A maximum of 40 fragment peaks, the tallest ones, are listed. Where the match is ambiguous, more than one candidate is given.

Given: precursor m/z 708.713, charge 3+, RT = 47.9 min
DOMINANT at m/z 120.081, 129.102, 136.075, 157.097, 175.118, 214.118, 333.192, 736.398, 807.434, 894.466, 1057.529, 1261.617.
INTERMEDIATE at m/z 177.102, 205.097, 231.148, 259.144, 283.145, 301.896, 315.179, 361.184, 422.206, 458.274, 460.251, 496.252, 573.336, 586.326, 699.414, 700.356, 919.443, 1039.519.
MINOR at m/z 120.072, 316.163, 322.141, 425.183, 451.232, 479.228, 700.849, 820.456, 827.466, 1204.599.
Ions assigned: 175.118 [y(1)], 458.274 [y(4)], 586.326 [y(5)], 699.414 [y(6)], 827.466 [y(7)], 820.456 [b(9)], 120.081 [Imm-F]
Peptide candidates: {"AASLLHGLGFSNEQLQSPVR": "90%"}
PTMs: none | Elemental formula: C93H150N28O29 | Calculated mass: 2123.1124 Da | Observed mass: 2123.117 Da

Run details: The protease here was trypsin. The measurements used Q Exactive as the mass spectrometer and HCD for fragmentation.